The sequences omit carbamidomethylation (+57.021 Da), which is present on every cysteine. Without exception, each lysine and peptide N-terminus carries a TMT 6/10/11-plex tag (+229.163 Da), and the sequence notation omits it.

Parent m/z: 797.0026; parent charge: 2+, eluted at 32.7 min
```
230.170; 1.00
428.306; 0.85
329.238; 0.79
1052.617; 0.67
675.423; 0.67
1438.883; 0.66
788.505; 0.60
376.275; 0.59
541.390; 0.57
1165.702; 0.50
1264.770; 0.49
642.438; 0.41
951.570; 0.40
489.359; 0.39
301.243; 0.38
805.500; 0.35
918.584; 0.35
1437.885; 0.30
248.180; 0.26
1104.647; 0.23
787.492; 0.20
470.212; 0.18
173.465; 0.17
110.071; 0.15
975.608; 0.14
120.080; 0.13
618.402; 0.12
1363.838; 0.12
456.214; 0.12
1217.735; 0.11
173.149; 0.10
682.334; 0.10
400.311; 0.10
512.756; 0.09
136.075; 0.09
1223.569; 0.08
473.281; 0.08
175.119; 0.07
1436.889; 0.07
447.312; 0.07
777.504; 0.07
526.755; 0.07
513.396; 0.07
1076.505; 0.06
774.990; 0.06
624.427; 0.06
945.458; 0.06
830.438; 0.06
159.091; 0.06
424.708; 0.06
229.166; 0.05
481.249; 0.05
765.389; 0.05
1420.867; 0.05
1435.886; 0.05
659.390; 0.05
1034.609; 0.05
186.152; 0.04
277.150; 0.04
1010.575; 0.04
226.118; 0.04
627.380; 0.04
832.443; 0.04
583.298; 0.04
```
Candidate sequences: {"VVITYLGELK": "99%"}
Mods: only the fixed ones
Error: -3.0 ppm
Intensity explained: 73%
Organism: Chaetomium thermophilum
Order taken from the database: none
Explained peaks: 136.075 = imm(Y); 230.170 = intact tag; 301.243 = a1+; 329.238 = b1+; 376.275 = y1+; 400.311 = a2+; 428.306 = b2+; 489.359 = y2+; 513.396 = a3+; 541.390 = b3+; 618.402 = y3+; 624.427 = b4-H2O+; 642.438 = b4+; 675.423 = y4+; 777.504 = a5+; 787.492 = b5-H2O+; 788.505 = y5+; 805.500 = b5+; 918.584 = b6+; 951.570 = y6+; 975.608 = b7+; 1034.609 = y7-H2O+; 1052.617 = y7+; 1104.647 = b8+; 1165.702 = y8+; 1217.735 = b9+; 1264.770 = y9+

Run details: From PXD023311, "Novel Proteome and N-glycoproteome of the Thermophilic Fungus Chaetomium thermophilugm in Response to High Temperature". Sample species: Thermochaetoides thermophila. Recorded for this sample: strain: CGMCC 3.17990; material: mycelium; medium: CCM medium; time: 3 days growth; temperature: 30, 50 and 55 °C mixed in one TMT set; fraction: 5. Digestion: trypsin. These are HCD spectra acquired on Q Exactive Plus.